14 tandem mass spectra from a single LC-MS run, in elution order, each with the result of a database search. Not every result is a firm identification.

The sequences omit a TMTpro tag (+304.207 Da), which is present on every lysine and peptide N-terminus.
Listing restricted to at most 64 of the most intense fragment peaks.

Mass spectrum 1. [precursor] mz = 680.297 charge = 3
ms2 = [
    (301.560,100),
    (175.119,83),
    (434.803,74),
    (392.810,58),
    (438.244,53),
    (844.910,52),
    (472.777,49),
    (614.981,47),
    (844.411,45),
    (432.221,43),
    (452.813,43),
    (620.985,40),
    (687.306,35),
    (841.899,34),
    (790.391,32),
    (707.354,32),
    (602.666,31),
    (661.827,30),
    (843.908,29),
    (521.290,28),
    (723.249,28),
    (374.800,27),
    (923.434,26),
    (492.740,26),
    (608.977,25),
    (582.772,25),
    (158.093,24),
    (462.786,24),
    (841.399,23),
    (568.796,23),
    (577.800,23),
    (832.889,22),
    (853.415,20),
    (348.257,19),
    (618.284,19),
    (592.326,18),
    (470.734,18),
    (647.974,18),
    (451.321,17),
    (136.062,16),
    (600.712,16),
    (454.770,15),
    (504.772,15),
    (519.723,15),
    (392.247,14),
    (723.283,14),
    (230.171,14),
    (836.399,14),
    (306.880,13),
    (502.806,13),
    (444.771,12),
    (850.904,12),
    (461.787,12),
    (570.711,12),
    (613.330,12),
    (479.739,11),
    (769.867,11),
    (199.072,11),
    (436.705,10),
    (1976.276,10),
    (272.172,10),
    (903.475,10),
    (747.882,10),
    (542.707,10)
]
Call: SEADT[+79.9663]LPRS[+79.9663]GEQER, probability 0.99
Elemental formula: C70[13C]7H130N22[15N]2O36P2
Theoretical neutral mass: 2037.8730 Da
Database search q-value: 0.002
Taxon: Mus musculus
Peak assignments: y1 at 175.119, y3 at 432.221, y6-H3PO4 at 687.306, b5-H3PO4 at 790.391, b4 at 707.354, b2 at 521.290, y1-NH3 at 158.093, y5 at 618.284, b3 at 592.326, y8-H3PO4²⁺ at 470.734, y8²⁺ at 519.723, b1 at 392.247, b6-H3PO4 at 903.475

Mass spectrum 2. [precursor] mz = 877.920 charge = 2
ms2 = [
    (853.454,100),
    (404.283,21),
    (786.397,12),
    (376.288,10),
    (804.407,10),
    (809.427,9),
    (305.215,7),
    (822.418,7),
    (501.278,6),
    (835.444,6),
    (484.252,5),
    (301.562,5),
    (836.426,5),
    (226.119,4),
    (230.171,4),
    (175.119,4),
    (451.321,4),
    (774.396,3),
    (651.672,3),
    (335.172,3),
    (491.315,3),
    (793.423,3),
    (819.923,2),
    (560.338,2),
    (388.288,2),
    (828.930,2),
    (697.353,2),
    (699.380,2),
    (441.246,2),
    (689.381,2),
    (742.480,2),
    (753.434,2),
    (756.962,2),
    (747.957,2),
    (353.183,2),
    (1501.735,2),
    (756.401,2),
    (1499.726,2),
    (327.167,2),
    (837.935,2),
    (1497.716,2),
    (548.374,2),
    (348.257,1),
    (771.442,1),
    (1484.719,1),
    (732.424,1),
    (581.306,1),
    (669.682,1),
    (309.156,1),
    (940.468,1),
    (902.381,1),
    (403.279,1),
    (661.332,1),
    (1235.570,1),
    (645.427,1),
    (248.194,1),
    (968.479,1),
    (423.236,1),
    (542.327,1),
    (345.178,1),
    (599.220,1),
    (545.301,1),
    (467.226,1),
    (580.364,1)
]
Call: VSS[+79.9663]EDPGPTPQTR, probability 0.98
Elemental formula: C64[13C]7H117N18[15N]2O29P
Theoretical neutral mass: 1753.8208 Da
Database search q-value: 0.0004
Peak assignments: y8 at 853.454, b1 at 404.283, a1 at 376.288, b5-H3PO4 at 804.407, intact tag at 305.215, y4 at 501.278, y8-H2O at 835.444, y4-NH3 at 484.252, y8-NH3 at 836.426, PQ internal at 226.119, y1 at 175.119, b2 at 491.315, b3-H3PO4 at 560.338, precursor-H3PO4²⁺ at 828.930, y6 at 699.380, b4-H3PO4 at 689.381, PGPT internal at 353.183, y7 at 756.401, TPQ internal at 327.167, TPQ-H2O internal at 309.156, b5 at 902.381, y9 at 968.479

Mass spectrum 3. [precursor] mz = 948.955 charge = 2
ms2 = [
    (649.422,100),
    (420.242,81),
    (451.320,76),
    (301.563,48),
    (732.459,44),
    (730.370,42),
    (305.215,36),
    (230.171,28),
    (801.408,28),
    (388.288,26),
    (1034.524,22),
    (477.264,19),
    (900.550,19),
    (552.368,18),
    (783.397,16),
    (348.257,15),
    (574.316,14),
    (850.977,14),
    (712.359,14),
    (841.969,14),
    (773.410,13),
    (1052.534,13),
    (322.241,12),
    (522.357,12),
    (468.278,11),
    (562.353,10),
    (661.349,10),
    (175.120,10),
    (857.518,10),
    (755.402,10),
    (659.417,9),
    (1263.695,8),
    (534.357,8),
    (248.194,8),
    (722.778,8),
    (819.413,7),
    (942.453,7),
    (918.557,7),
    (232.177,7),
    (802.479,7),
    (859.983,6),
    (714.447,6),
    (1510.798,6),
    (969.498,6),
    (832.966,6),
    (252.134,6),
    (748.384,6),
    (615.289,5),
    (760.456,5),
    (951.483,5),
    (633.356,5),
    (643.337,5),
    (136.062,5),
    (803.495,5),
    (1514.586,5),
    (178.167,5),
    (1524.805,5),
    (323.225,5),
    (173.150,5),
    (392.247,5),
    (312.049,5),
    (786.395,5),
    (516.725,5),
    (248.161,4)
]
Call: DGPSS[+79.9663]APAT[+79.9663]PTK, probability 0.95
Elemental formula: C63[13C]14H129N15[15N]4O31P2
Theoretical neutral mass: 1895.8928 Da
Taxon: Mus musculus
Peak assignments: y3 at 649.422, b1 at 420.242, y1 at 451.320, y4-H3PO4 at 732.459, b5-H3PO4 at 730.370, intact tag at 305.215, b6-H3PO4 at 801.408, b2 at 477.264, y6-H3PO4 at 900.550, y2 at 552.368, b3 at 574.316, y7-NH3 at 1052.534, b4 at 661.349, y2-H2O at 534.357, b8-H3PO4 at 969.498, a4 at 633.356, b4-H2O at 643.337, y5-H3PO4 at 803.495, a1 at 392.247

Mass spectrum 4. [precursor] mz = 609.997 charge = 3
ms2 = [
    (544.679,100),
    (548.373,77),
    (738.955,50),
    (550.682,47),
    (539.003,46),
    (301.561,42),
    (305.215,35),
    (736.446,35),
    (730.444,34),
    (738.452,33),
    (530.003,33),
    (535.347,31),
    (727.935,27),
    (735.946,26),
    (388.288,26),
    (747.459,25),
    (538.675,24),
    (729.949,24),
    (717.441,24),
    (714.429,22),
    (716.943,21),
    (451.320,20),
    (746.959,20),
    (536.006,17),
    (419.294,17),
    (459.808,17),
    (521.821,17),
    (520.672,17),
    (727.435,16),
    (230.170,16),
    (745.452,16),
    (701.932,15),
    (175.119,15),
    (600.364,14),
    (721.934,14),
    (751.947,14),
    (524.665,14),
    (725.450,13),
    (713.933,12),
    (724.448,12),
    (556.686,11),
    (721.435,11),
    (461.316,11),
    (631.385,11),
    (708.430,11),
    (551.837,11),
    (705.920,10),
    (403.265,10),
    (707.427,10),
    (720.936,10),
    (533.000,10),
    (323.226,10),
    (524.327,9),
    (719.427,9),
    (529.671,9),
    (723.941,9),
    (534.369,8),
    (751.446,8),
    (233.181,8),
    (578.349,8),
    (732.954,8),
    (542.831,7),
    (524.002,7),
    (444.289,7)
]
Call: RT[+79.9663]ST[+79.9663]LTRPK, probability 0.35 / RTS[+79.9663]T[+79.9663]LTRPK, probability 0.35 / RTS[+79.9663]TLT[+79.9663]RPK, probability 0.05 / none of these, probability 0.25
Peak assignments (top candidate): y2 at 548.373, intact tag at 305.215, y1 at 451.320, y5²⁺ at 459.808, b1 at 461.316, b3-H3PO4 at 631.385, y4²⁺ at 403.265

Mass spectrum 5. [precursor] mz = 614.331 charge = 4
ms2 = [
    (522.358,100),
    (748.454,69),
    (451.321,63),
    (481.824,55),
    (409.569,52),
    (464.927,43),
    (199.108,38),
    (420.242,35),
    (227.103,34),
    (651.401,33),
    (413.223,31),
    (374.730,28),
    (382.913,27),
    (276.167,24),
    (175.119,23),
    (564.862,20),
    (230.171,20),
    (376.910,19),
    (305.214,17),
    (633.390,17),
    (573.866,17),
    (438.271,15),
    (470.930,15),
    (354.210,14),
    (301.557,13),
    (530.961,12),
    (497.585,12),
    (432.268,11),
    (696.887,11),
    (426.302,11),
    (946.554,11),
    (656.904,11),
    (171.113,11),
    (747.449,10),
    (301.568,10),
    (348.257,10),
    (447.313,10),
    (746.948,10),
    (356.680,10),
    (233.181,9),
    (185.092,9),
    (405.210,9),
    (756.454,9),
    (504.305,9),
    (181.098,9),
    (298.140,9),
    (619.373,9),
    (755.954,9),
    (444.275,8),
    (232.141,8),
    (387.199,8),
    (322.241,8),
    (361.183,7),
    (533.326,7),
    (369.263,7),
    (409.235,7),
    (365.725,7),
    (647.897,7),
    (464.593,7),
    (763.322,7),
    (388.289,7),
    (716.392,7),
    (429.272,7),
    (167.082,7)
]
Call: KRS[+79.9663]PSPS[+79.9663]PTPEAK, probability 0.85 / KRSPS[+79.9663]PS[+79.9663]PTPEAK, probability 0.05
Elemental formula: C83[13C]21H177N21[15N]6O35P2
Theoretical neutral mass: 2453.2902 Da
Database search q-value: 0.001
Taxon: Mus musculus
Peak assignments (top candidate): y2 at 522.358, y4 at 748.454, y1 at 451.321, b3-H3PO4²⁺ at 481.824, y3 at 651.401, y4²⁺ at 374.730, intact tag at 305.214, y3-H2O at 633.390, b5-H3PO4²⁺ at 573.866, b3³⁺ at 354.210, y6 at 946.554, b2²⁺ at 447.313, PEA internal at 298.140, b1²⁺ at 369.263, y4-H2O²⁺ at 365.725

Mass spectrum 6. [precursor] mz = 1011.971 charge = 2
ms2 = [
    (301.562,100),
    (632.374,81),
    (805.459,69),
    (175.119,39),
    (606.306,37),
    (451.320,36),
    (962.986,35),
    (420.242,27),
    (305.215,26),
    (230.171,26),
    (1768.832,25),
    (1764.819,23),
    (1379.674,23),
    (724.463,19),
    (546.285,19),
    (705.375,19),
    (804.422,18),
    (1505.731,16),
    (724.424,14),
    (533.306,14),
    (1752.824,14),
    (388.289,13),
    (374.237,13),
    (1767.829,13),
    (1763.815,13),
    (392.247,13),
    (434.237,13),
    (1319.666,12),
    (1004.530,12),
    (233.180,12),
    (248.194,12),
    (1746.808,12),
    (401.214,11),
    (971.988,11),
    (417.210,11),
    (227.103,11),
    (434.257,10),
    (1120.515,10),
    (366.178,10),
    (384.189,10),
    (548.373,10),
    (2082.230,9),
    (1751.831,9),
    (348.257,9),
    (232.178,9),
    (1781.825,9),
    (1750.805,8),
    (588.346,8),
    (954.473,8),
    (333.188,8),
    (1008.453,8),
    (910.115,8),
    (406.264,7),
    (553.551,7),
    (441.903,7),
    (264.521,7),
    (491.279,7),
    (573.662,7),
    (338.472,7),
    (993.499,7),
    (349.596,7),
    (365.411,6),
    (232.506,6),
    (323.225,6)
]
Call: S[+79.9663]GDNSSSSLGDVVTGTR, probability 0.50 / SGDNS[+79.9663]SSSLGDVVTGTR, probability 0.20 / SGDNSSS[+79.9663]SLGDVVTGTR, probability 0.15 / SGDNSS[+79.9663]SSLGDVVTGTR, probability 0.10
Taxon: Mus musculus
Peak assignments (top candidate): y6 at 632.374, y1 at 175.119, precursor-H3PO4²⁺ at 962.986, intact tag at 305.215, y14 at 1379.674, y11²⁺ at 546.285, y8 at 804.422, y5 at 533.306, y4 at 434.237, y10 at 1004.530, y4-NH3 at 417.210, y3 at 333.188, b8-H3PO4 at 1008.453

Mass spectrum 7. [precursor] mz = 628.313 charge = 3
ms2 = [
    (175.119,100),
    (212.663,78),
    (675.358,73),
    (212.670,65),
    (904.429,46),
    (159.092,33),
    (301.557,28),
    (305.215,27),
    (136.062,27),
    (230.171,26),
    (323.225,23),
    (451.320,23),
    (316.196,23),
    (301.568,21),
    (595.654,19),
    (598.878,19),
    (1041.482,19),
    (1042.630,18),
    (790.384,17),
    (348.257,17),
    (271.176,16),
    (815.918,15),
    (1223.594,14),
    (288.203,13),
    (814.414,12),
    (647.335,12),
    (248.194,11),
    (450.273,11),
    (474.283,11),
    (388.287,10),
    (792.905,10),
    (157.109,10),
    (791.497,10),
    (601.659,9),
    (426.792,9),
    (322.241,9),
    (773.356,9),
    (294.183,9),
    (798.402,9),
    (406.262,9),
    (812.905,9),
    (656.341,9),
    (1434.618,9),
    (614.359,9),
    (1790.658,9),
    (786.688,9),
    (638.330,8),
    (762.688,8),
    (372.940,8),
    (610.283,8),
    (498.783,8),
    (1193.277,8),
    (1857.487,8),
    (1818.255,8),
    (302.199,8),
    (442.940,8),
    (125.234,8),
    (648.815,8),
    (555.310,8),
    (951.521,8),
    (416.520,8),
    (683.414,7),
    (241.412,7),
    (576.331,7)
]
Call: RTS[+79.9663]LHNDNSWIR, probability 0.75 / RT[+79.9663]SLHNDNSWIR, probability 0.25
Taxon: Mus musculus
Peak assignments (top candidate): y1 at 175.119, y5 at 675.358, y7 at 904.429, imm(W) at 159.092, intact tag at 305.215, b3-H3PO4²⁺ at 316.196, precursor-H3PO4³⁺ at 595.654, y8 at 1041.482, y6 at 790.384, y2-NH3 at 271.176, y10-H3PO4 at 1223.594, y2 at 288.203, y3 at 474.283, y1-H2O at 157.109, y6-NH3 at 773.356, b9-H3PO4²⁺ at 656.341

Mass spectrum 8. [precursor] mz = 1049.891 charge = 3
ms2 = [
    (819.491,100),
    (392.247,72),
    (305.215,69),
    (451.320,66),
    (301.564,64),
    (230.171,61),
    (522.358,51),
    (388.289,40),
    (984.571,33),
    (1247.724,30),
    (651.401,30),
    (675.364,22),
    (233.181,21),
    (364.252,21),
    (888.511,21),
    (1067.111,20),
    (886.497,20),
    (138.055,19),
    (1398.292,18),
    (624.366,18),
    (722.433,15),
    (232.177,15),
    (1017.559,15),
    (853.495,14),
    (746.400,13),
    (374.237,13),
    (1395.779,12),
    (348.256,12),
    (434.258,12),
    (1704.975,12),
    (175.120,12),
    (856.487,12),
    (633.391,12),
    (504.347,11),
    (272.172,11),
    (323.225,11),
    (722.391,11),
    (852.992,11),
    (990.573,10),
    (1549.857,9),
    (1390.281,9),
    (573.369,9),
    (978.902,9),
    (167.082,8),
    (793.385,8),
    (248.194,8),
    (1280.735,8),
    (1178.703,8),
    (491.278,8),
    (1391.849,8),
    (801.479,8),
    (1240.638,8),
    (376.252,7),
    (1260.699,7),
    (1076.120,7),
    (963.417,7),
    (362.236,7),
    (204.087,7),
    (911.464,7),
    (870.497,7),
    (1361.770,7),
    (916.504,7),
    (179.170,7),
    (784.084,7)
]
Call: SPGEAKS[+79.9663]PSEAKS[+79.9663]PAEAK, probability 0.99
Elemental formula: C106[13C]28H225N25[15N]8O47P2
Theoretical neutral mass: 3146.6408 Da
Taxon: Mus musculus
Peak assignments: y5 at 819.491, b1 at 392.247, intact tag at 305.215, y1 at 451.320, y2 at 522.358, b7-H3PO4 at 1247.724, y3 at 651.401, b4 at 675.364, a1 at 364.252, y6-H3PO4 at 888.511, b7-H3PO4²⁺ at 624.366, y4 at 722.433, y11-H3PO4²⁺ 13C at 853.495, b5 at 746.400, y11-H3PO4 at 1704.975, y3-H2O at 633.391, y2-H2O at 504.347, y11-H3PO4²⁺ at 852.992, b6 at 1178.703, y8-H3PO4 at 1391.849, y5-H2O at 801.479

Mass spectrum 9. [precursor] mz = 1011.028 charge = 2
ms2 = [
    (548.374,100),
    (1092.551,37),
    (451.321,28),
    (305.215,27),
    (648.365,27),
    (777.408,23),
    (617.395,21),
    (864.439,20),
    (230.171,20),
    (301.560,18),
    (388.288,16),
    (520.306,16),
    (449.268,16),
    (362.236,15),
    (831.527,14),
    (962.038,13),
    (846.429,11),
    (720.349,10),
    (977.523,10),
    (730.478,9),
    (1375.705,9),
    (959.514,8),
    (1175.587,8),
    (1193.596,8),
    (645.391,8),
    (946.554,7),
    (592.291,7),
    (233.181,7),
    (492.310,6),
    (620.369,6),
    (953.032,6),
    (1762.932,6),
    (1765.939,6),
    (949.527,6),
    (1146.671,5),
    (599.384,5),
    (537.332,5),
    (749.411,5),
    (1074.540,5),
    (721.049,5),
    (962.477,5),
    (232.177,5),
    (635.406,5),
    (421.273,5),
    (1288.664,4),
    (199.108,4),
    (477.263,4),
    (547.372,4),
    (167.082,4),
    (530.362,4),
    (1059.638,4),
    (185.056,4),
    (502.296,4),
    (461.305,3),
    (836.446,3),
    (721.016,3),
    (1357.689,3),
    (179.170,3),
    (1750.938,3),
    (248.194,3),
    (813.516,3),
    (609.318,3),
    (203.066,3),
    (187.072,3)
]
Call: GSAQESLDTIS[+79.9663]PK, probability 0.98
Elemental formula: C71[13C]14H144N17[15N]4O32P
Theoretical neutral mass: 2020.0375 Da
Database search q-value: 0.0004
Taxon: Mus musculus
Peak assignments: y2 at 548.374, b8 at 1092.551, y1 at 451.321, intact tag at 305.215, b4 at 648.365, b5 at 777.408, y3-H3PO4 at 617.395, b6 at 864.439, b3 at 520.306, b2 at 449.268, b1 at 362.236, y5-H3PO4 at 831.527, precursor-H3PO4²⁺ at 962.038, b6-H2O at 846.429, b7 at 977.523, y4-H3PO4 at 730.478, b11-H3PO4 at 1375.705, b7-H2O at 959.514, b9-H2O at 1175.587, b9 at 1193.596, y6-H3PO4 at 946.554, a3 at 492.310, a4 at 620.369, a7 at 949.527, y8-H3PO4 at 1146.671, a5 at 749.411, b8-H2O at 1074.540, a2 at 421.273, b10-H2O at 1288.664, y2-H2O at 530.362, y7-H3PO4 at 1059.638, b3-H2O at 502.296, a6 at 836.446

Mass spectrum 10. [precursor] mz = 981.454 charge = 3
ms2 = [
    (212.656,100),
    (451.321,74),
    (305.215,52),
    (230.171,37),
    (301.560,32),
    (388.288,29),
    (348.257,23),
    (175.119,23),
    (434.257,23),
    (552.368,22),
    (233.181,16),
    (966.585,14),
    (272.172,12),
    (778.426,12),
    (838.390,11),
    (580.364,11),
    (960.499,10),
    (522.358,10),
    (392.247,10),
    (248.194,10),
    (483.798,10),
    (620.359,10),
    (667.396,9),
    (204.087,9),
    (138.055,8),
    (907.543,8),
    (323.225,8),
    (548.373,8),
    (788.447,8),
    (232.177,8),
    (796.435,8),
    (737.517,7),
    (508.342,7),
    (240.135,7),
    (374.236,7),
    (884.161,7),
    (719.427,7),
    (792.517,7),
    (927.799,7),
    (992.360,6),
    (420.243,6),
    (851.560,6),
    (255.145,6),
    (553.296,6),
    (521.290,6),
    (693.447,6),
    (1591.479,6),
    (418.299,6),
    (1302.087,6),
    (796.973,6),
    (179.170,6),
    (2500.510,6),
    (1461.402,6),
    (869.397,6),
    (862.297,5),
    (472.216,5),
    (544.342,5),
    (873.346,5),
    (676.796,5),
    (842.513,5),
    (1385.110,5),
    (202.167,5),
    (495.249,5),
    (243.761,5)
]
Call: ESVVS[+79.9663]GDDRAEEDM[+15.9949]DDVLEK, probability 0.99
Elemental formula: C105[13C]14H195N26[15N]4O51PS
Theoretical neutral mass: 2941.3397 Da
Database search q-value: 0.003
Taxon: Mus musculus
Peak assignments: y1 at 451.321, intact tag at 305.215, b1 at 434.257, b13-H3PO4²⁺ at 838.390, y2 at 580.364, b7-H3PO4 at 960.499, b3 at 620.359, y5 at 907.543, b5-H3PO4 at 788.447, b4 at 719.427, y4 at 792.517, b2 at 521.290, y3 at 693.447, DRAE internal at 472.216

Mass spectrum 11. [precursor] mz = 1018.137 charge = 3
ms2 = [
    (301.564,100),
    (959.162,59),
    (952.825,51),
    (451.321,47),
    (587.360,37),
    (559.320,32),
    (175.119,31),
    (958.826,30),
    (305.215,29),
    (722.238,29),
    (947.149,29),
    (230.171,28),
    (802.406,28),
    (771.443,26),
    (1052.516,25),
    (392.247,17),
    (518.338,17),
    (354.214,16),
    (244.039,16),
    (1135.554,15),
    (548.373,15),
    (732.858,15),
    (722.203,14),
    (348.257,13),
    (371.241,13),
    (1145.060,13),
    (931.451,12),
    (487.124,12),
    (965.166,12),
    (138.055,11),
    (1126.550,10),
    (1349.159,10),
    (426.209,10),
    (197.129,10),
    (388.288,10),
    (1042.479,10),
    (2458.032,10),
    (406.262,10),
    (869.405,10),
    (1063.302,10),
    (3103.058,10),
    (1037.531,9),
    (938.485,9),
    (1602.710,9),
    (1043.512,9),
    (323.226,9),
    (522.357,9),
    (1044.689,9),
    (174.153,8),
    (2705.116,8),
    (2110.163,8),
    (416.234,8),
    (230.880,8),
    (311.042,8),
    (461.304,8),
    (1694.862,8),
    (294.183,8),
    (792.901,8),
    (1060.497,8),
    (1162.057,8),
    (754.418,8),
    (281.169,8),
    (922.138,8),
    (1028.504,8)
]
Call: GRS[+79.9663]PS[+79.9663]PLGVGSETFREEGGESTPVR, probability 0.90
Elemental formula: C116[13C]7H201N35[15N]2O49P2
Theoretical neutral mass: 3051.4025 Da
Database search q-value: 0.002
Taxon: Mus musculus
Peak assignments: b3-H3PO4 at 587.360, y5 at 559.320, y1 at 175.119, intact tag at 305.215, y8 at 802.406, y20²⁺ at 1052.516, b2 at 518.338, y3-NH3 at 354.214, y22-H3PO4²⁺ at 1135.554, y13²⁺ at 732.858, y3 at 371.241, y9 at 931.451, b5-H3PO4²⁺ at 426.209, y10-H2O at 1042.479, y16²⁺ at 869.405, y20-H2O²⁺ at 1043.512, b3-H3PO4²⁺ at 294.183, y10 at 1060.497

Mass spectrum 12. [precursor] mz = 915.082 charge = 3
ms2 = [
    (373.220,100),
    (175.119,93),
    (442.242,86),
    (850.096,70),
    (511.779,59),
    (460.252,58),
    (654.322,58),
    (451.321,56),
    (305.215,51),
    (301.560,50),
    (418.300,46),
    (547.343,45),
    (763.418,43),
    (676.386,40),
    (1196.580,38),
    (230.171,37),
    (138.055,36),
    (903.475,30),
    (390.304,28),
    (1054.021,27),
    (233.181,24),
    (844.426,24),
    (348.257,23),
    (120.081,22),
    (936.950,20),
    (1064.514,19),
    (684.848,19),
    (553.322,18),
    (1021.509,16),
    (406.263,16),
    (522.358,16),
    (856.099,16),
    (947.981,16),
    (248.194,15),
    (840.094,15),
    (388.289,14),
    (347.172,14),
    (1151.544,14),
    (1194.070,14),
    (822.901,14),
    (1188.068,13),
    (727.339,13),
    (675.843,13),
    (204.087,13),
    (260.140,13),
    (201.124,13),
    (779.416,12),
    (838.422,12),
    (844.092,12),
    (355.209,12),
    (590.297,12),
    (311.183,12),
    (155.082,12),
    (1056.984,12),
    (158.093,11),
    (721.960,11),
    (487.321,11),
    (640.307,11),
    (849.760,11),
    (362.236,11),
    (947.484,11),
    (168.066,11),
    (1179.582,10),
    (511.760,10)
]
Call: LEESAS[+79.9663]FESLSPSSRPDS[+79.9663]PTR, probability 0.90
Elemental formula: C103[13C]7H178N28[15N]2O47P2
Theoretical neutral mass: 2742.2111 Da
Taxon: Mus musculus
Peak assignments: y3 at 373.220, y1 at 175.119, y4-H3PO4 at 442.242, y6-H3PO4 at 654.322, intact tag at 305.215, b1 at 418.300, b2 at 547.343, b4 at 763.418, b3 at 676.386, b6-H3PO4 at 903.475, a1 at 390.304, imm(F) at 120.081, y13-H3PO4²⁺ at 684.848, b15-H3PO4²⁺ 13C at 947.981, y15-H3PO4²⁺ at 822.901, y3-H2O at 355.209, y1-NH3 at 158.093, PSSRPD internal at 640.307, b15-H3PO4²⁺ at 947.484, b8-H3PO4 at 1179.582

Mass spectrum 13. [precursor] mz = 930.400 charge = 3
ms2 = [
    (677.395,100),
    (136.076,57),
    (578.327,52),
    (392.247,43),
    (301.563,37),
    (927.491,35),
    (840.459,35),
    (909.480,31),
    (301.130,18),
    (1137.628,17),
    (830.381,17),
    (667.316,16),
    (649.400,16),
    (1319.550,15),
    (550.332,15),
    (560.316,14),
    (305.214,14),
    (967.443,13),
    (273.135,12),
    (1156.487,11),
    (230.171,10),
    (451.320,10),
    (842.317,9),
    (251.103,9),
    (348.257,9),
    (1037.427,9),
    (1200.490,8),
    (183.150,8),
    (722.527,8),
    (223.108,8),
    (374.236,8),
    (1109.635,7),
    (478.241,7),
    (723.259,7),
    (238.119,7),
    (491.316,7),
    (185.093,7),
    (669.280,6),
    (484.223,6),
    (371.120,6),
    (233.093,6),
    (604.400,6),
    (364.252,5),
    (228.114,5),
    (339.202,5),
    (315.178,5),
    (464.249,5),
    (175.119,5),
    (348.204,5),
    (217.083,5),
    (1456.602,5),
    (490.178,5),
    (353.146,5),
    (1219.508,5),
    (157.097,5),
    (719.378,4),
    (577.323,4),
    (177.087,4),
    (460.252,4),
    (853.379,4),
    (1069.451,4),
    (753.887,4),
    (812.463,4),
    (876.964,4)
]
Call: SWVYSPLHYS[+79.9663]ARPAS[+79.9663]DGESDT, probability 0.70 / SWVYSPLHYS[+79.9663]ARPASDGES[+79.9663]DT, probability 0.15 / none of these, probability 0.15
Taxon: Mus musculus
Peak assignments (top candidate): b3 at 677.395, imm(Y) at 136.076, b2 at 578.327, b1 at 392.247, b5 at 927.491, b4 at 840.459, b5-H2O at 909.480, HY internal at 301.130, b7 at 1137.628, a3 at 649.400, a2 at 550.332, b2-H2O at 560.316, intact tag at 305.214, HY-CO internal at 273.135, YS internal at 251.103, YS-CO internal at 223.108, a7 at 1109.635, SP internal at 185.093, YS-H2O internal at 233.093, a1 at 364.252, PLH internal at 348.204, y2-H2O at 217.083, y5-H2O at 490.178, SP-CO internal at 157.097, b9²⁺ at 719.378, b10-H3PO4²⁺ at 753.887, a4 at 812.463

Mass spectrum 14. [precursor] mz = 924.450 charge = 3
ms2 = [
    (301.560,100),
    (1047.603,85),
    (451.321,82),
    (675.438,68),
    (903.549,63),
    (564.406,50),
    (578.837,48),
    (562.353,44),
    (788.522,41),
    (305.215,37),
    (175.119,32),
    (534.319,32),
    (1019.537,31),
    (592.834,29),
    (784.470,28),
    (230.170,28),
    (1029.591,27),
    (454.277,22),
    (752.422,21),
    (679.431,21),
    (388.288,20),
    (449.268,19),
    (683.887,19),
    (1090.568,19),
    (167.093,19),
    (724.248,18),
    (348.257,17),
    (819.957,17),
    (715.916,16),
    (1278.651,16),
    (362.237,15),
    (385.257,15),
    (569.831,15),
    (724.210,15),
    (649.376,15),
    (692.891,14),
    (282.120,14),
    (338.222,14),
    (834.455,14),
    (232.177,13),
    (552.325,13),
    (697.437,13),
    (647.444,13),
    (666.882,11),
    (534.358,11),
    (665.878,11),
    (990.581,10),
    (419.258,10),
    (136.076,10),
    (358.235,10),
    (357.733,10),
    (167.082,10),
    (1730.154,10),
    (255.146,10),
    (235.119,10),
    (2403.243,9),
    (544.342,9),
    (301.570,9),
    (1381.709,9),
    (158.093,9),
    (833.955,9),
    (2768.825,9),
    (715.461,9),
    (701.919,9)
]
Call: GSIILDSGHLS[+79.9663]TASS[+79.9663]SDDLK, probability 0.15 / GSIILDSGHLS[+79.9663]TAS[+79.9663]SSDDLK, probability 0.15 / GSIILDSGHLSTASS[+79.9663]S[+79.9663]DDLK, probability 0.15 / GSIILDSGHLSTAS[+79.9663]S[+79.9663]SDDLK, probability 0.15 / none of these, probability 0.40
Peak assignments (top candidate): b8 at 1047.603, y1 at 451.321, b4 at 675.438, b6 at 903.549, y2 at 564.406, b3 at 562.353, b5 at 788.522, intact tag at 305.215, b9²⁺ at 592.834, b8-H2O at 1029.591, y3 at 679.431, b2 at 449.268, b11-H3PO4²⁺ at 683.887, b1 at 362.237, b10²⁺ at 649.376, SGH internal at 282.120, a4 at 647.444, a3 at 534.358, b7 at 990.581, b3-H2O at 544.342

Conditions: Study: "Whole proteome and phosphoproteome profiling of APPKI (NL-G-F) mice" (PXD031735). Organism of origin: Mus musculus. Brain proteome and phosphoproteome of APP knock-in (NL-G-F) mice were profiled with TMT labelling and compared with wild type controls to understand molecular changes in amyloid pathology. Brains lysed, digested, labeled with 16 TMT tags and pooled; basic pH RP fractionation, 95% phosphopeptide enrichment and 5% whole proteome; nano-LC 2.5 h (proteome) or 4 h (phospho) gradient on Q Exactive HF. Conditions of this sample: material: brain. The proteins were cleaved with trypsin. Setup: Q Exactive HF, HCD.